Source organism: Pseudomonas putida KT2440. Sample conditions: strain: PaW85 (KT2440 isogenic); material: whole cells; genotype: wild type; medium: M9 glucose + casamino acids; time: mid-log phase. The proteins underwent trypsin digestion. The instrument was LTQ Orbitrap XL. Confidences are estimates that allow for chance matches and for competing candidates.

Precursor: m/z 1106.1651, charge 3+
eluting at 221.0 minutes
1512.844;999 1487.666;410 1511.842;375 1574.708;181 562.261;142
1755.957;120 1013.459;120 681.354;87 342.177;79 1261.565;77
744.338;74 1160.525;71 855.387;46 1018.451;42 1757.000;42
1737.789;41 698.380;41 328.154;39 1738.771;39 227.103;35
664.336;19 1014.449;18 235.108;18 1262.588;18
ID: YAAQQPETQWTFQYSPETFSATEMEFAK
Estimated probability: 0.90
Competing matches: n/a
Mods: none; Elemental formula: C151H210N34O49S; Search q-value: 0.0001
Ions assigned: y(7) at 855.387, y(9) at 1013.459, y(10) at 1160.525, y(11) at 1261.565, y(13) at 1487.666, y(13)++ at 744.338, y(14) at 1574.708, y(15) at 1737.789, b(2) at 235.108, b(5) at 562.261